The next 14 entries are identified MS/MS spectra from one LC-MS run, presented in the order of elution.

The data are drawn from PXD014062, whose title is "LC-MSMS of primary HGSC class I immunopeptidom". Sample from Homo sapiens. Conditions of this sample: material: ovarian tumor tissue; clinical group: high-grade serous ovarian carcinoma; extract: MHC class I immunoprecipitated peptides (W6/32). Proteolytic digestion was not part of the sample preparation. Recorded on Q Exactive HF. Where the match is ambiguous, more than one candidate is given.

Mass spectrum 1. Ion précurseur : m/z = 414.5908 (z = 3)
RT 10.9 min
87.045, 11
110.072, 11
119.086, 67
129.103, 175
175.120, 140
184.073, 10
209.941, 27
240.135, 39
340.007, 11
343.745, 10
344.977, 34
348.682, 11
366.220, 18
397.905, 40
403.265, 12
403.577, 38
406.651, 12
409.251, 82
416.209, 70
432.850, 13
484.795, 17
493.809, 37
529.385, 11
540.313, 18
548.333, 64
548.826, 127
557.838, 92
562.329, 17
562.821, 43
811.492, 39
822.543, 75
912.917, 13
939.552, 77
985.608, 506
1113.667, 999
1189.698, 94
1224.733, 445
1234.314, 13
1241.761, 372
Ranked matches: {"KQYHRILKR": 0.99}
Calculated monoisotopic mass: 1240.7517 Da; Matched intensity: 62%; Neutral mass: 1240.751 Da
Matched peaks: y8 (1113.67), y7 (985.61), precursor (1241.76), y1 (175.12), y8-17^2 (548.83), b7 (939.55), y6 (822.54), b2-17 (240.14), y7-17^2 (484.80), y6-17^2 (403.27), y4 (529.39), imm. H (110.07), b5-17^2 (348.68)

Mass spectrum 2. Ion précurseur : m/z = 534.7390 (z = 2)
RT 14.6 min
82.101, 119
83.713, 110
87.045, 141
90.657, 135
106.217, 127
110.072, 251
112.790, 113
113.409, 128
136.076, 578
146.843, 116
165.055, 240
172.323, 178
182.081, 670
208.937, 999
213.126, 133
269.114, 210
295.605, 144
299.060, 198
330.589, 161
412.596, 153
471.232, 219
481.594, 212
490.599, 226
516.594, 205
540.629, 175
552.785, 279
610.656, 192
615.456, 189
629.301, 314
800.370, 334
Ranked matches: {"GREQGTGNSY": 0.90}
Calculated monoisotopic mass: 1067.4632 Da; Matched intensity: 32%; Neutral mass: 1067.463 Da
Matched peaks: y1 (182.08), imm. Y (136.08), b8 (800.37), b6 (629.30), b4 (471.23), y2 (269.11)

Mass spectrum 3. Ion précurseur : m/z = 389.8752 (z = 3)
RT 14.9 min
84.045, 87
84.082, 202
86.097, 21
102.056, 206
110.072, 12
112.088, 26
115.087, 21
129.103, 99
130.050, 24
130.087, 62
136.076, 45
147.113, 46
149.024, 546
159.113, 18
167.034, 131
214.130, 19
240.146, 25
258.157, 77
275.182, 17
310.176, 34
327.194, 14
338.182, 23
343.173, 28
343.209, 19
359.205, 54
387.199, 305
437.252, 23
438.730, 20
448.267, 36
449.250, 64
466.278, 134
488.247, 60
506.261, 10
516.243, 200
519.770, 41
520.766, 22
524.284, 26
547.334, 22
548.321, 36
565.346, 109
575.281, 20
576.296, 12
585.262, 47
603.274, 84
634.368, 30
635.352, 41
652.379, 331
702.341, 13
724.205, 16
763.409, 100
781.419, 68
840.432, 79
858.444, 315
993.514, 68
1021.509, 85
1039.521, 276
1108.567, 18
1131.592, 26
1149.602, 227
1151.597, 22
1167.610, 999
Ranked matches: {"RTEESVRYK": 0.99}
Calculated monoisotopic mass: 1166.6044 Da; Matched intensity: 73%; Neutral mass: 1166.604 Da
Matched peaks: precursor (1167.61), y5 (652.38), b7 (858.44), b3 (387.20), imm. E (102.06), imm. K-17 (84.08), b4 (516.24), y3 (466.28), y4 (565.35), y6-18 (763.41), y1-18 (129.10), imm. E-18 (84.05), b8 (1021.51), b5 (603.27), b7-18 (840.43), b2 (258.16), y6 (781.42), a8 (993.51), y3-17 (449.25), y1-17 (130.09), a4 (488.25), a3 (359.21), b5-18 (585.26), y1 (147.11), imm. Y (136.08), y5-17 (635.35), y3-18 (448.27), y4-17 (548.32), y2 (310.18), y5-18 (634.37), imm. R-17 (112.09), b2-18 (240.15), y4-18 (547.33), a5 (575.28), int(SVR) (343.21), b6 (702.34), y8^2 (506.26)

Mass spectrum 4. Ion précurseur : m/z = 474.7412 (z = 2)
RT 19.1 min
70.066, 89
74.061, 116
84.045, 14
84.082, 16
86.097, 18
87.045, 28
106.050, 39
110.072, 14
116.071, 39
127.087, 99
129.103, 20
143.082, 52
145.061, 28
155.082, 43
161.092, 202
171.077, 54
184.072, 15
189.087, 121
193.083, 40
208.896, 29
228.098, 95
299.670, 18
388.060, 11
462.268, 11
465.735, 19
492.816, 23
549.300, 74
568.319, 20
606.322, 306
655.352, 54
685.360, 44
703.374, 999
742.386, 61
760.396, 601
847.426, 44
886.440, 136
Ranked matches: {"TSGPGSRISS": 0.99}
Calculated monoisotopic mass: 947.4672 Da; Matched intensity: 86%; Neutral mass: 947.468 Da
Matched peaks: y7 (703.37), y8 (760.40), y6 (606.32), a2 (161.09), b2 (189.09), a1 (74.06), int(GP-28) (127.09), b3-18 (228.10), imm. P (70.07), y5 (549.30), y8-18 (742.39), b2-18 (171.08), y9 (847.43), y7-18 (685.36), int(GP) (155.08), y2 (193.08), y1 (106.05), int(SG) (145.06), precursor-18^2 (465.74), imm. L/I (86.10), y4 (462.27)

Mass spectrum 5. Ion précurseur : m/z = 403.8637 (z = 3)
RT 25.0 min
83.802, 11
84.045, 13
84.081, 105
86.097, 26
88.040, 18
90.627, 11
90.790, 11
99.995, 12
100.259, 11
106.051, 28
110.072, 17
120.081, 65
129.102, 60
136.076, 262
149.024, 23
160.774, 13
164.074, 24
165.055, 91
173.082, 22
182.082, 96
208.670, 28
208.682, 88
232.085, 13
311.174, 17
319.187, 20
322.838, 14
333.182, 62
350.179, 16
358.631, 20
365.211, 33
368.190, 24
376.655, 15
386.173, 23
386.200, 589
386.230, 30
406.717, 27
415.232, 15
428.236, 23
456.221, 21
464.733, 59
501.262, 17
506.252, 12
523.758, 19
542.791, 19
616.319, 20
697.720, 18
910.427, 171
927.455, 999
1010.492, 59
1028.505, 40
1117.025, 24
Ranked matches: {"SRQRHFDTY": 0.99}
Calculated monoisotopic mass: 1208.5687 Da; Matched intensity: 53%; Neutral mass: 1208.569 Da
Matched peaks: b7 (927.46), imm. Y (136.08), b7-17 (910.43), y1 (182.08), imm. F (120.08), b5^2 (333.18), b8-18 (1010.49), b8 (1028.51), b6^2 (406.72), imm. D (88.04), imm. H (110.07), imm. Q-17 (84.05)

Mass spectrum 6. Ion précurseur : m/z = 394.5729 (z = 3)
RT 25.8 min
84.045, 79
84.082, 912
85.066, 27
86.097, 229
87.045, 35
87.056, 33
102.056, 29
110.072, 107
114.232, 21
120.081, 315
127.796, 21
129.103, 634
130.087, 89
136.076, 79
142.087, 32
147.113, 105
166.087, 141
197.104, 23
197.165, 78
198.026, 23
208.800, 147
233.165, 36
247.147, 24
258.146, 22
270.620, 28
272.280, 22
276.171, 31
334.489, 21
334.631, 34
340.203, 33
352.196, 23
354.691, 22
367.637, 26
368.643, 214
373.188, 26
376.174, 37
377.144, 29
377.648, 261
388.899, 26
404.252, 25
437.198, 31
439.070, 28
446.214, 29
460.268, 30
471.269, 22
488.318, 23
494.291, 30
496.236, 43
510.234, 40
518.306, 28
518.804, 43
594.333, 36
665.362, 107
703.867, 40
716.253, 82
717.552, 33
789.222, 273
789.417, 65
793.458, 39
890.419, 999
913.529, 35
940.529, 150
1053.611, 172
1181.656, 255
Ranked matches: {"KIFKNFKEK": 0.99}
Calculated monoisotopic mass: 1180.6968 Da; Matched intensity: 44%; Neutral mass: 1180.697 Da
Matched peaks: imm. K-17 (84.08), y1-18 (129.10), imm. F (120.08), imm. L/I (86.10), y8 (1053.61), y7 (940.53), y5 (665.36), y1 (147.11), y1-17 (130.09), imm. E-18 (84.05), y6 (793.46), imm. N (87.06), imm. E (102.06), b8^2 (518.31), precursor-17^3 (388.90), y3 (404.25), y2-18 (258.15)

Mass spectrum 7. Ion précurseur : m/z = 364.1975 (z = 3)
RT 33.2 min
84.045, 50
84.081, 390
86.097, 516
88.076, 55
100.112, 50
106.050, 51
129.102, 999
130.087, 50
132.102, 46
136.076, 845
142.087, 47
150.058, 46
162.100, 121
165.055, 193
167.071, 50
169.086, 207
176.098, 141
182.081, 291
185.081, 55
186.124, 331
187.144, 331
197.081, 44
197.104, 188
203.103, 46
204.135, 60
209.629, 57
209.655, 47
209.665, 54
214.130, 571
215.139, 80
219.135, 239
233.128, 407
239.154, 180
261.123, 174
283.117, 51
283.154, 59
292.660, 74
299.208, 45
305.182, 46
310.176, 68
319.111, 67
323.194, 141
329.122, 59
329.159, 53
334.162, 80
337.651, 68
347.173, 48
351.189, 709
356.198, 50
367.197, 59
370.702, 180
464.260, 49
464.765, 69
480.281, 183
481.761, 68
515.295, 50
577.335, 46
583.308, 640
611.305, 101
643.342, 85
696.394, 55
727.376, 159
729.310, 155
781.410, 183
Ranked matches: {"GRHPYLGKY": 0.99}
Calculated monoisotopic mass: 1089.5720 Da; Matched intensity: 59%; Neutral mass: 1089.571 Da
Matched peaks: imm. Y (136.08), b3 (351.19), a5 (583.31), b2 (214.13), imm. L/I (86.10), int(PY-28) (233.13), imm. K-17 (84.08), int(GK) (186.12), y1 (182.08), b2-17 (197.10), y4 (480.28), b7 (781.41), y6^2 (370.70), int(PY) (261.12), b3^2 (176.10), a3 (323.19), b5 (611.31), y5 (643.34), b3-17 (334.16), y2 (310.18), y3 (367.20), int(LGK) (299.21)

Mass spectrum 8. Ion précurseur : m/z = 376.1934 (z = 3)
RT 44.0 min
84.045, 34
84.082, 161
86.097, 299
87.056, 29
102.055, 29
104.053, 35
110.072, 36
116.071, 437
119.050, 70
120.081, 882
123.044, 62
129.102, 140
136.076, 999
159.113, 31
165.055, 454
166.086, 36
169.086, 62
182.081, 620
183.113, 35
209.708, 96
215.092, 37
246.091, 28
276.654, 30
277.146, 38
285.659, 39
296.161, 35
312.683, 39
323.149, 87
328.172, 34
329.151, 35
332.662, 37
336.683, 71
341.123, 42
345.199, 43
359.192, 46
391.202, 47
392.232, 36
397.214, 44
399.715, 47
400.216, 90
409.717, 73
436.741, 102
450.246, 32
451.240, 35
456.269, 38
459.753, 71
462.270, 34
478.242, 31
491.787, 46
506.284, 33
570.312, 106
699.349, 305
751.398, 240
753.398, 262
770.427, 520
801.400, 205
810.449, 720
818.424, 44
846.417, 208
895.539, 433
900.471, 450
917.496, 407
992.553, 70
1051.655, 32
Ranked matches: {"GRNKNEVFY": 0.99}
Calculated monoisotopic mass: 1125.5567 Da; Matched intensity: 35%; Neutral mass: 1125.558 Da
Matched peaks: imm. Y (136.08), imm. F (120.08), y1 (182.08), b6 (699.35), imm. K-17 (84.08), b5 (570.31), b7^2 (399.72), b7-17^2 (391.20), b5^2 (285.66), b5-17^2 (277.15), b4 (456.27), y2 (329.15), imm. E-18 (84.05), b3 (328.17), b5-18^2 (276.65), imm. N (87.06), imm. E (102.06)

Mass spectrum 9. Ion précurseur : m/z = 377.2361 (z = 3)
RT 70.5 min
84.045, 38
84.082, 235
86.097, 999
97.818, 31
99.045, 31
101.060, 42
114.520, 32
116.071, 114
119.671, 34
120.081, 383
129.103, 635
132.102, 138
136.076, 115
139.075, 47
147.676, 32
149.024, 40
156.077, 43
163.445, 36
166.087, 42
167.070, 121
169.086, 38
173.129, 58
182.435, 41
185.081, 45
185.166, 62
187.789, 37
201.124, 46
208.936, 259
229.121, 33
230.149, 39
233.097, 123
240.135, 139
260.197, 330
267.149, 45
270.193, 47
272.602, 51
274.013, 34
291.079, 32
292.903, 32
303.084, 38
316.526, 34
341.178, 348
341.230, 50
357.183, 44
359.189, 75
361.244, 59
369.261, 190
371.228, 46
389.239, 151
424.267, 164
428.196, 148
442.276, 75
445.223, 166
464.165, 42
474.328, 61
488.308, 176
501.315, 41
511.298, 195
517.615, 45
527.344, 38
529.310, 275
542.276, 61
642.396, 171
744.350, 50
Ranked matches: {"RLATSLVEKL": 0.99}
Calculated monoisotopic mass: 1128.6867 Da; Matched intensity: 42%; Neutral mass: 1128.686 Da
Matched peaks: imm. L/I (86.10), y2 (260.20), b5 (529.31), imm. K-17 (84.08), b5-18 (511.30), y4 (488.31), b6 (642.40), b4-18 (424.27), y3 (389.24), y1 (132.10), b4 (442.28), b3 (341.23), b2 (270.19), y3-18 (371.23), a5 (501.32), imm. E-18 (84.05)

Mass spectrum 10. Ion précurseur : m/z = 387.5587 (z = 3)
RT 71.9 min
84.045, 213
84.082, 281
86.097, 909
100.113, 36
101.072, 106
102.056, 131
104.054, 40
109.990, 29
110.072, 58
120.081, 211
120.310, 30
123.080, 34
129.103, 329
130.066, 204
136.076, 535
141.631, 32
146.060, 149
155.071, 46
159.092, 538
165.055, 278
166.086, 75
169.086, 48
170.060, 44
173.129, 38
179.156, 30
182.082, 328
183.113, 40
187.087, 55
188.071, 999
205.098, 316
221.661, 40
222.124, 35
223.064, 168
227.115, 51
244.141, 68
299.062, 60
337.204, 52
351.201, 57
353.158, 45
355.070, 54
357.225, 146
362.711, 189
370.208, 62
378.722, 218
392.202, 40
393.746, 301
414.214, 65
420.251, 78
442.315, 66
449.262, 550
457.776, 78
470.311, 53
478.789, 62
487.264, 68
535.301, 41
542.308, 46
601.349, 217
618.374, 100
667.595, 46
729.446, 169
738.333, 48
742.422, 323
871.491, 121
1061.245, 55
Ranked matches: {"SRLIMKQVW": 0.99}
Calculated monoisotopic mass: 1159.6536 Da; Matched intensity: 35%; Neutral mass: 1159.654 Da
Matched peaks: imm. L/I (86.10), imm. W (159.09), y1 (205.10), imm. K-17 (84.08), b5 (601.35), imm. Q-17 (84.05), b6 (729.45), b3 (357.23), imm. Q (101.07), b7-18^2 (420.25), b2 (244.14), a4 (442.32), y3-18 (414.21), b8^2 (478.79), y1-18 (187.09), b4 (470.31), b2-17 (227.12), y4-18 (542.31), imm. M (104.05)

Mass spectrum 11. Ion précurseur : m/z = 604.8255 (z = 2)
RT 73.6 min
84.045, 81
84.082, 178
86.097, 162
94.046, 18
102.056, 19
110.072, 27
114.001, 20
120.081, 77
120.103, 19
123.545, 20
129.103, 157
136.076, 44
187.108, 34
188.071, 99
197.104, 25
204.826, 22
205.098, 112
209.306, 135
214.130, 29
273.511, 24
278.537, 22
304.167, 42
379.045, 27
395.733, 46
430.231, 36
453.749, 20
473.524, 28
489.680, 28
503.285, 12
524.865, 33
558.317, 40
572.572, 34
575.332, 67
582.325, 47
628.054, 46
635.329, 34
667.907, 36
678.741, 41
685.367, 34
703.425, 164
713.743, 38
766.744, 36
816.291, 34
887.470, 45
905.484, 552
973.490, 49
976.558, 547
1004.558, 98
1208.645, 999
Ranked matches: {"GRFTIKSDVW": 0.99}
Calculated monoisotopic mass: 1207.6350 Da; Matched intensity: 70%; Neutral mass: 1207.636 Da
Matched peaks: precursor (1208.65), b8 (905.48), a9 (976.56), imm. K-17 (84.08), b6 (703.43), imm. L/I (86.10), y1 (205.10), b9 (1004.56), imm. F (120.08), b5 (575.33), b7^2 (395.73), b8-18 (887.47), y2 (304.17), int(KSDV) (430.23), b2 (214.13), b2-17 (197.10)

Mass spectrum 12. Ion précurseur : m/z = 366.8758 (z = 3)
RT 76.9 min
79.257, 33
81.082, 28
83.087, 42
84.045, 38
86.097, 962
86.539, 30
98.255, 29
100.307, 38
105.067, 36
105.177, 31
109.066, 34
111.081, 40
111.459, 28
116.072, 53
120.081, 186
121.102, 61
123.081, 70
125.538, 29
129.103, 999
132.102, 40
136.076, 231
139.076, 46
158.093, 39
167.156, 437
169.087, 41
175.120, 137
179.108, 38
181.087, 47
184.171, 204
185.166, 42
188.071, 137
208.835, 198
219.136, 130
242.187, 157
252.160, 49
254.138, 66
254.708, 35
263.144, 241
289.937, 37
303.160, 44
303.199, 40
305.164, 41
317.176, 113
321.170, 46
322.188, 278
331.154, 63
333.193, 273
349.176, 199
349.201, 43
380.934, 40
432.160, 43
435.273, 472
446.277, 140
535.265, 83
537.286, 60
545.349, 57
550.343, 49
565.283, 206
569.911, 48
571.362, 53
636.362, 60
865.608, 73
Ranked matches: {"KLCGYVIFR": 0.99}
Calculated monoisotopic mass: 1097.6056 Da; Matched intensity: 36%; Neutral mass: 1097.606 Da
Matched peaks: imm. L/I (86.10), y3 (435.27), y2 (322.19), imm. Y (136.08), b5 (565.28), imm. F (120.08), b2 (242.19), y1 (175.12), a5 (537.29), y2-17 (305.16), y1-17 (158.09)

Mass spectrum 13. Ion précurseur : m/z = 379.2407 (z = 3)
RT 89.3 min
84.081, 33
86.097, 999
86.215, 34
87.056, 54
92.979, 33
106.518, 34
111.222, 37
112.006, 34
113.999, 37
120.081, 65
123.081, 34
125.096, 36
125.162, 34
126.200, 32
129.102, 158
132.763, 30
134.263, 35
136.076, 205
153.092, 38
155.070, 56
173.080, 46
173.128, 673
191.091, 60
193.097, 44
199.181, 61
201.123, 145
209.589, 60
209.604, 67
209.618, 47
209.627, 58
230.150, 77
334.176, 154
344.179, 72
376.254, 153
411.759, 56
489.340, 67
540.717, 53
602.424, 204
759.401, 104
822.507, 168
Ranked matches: {"SLIGYLITKK": 0.99}
Calculated monoisotopic mass: 1134.7012 Da; Matched intensity: 71%; Neutral mass: 1134.700 Da
Matched peaks: imm. L/I (86.10), a2 (173.13), imm. Y (136.08), y5 (602.42), y7 (822.51), y1-18 (129.10), int(IGY) (334.18), y3 (376.25), b2 (201.12), int(TK) (230.15), y4 (489.34), y7^2 (411.76), imm. K-17 (84.08)

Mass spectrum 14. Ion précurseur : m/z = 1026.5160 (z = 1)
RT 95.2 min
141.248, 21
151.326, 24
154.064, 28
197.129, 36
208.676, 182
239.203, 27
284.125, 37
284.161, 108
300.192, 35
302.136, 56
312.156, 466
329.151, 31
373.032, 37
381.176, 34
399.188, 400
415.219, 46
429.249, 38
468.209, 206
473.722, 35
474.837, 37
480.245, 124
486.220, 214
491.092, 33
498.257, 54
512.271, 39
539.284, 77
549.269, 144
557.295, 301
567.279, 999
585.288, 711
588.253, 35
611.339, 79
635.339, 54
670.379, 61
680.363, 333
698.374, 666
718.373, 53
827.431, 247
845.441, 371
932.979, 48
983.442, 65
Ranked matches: {"SPVDSVLFY": 0.99}
Calculated monoisotopic mass: 1025.5070 Da; Matched intensity: 83%; Neutral mass: 1025.509 Da
Matched peaks: b6-18 (567.28), b6 (585.29), b7 (698.37), int(PVD) (312.16), b4 (399.19), b8 (845.44), b7-18 (680.36), a6 (557.30), b8-18 (827.43), b5 (486.22), b5-18 (468.21), b3 (284.16), int(PVDSVL) (611.34), a7 (670.38), int(VDS) (302.14), int(PVDSV) (498.26), int(DSVL) (415.22), int(VDS-18) (284.13), int(PV) (197.13), int(SVL) (300.19), b4-18 (381.18), y2 (329.15)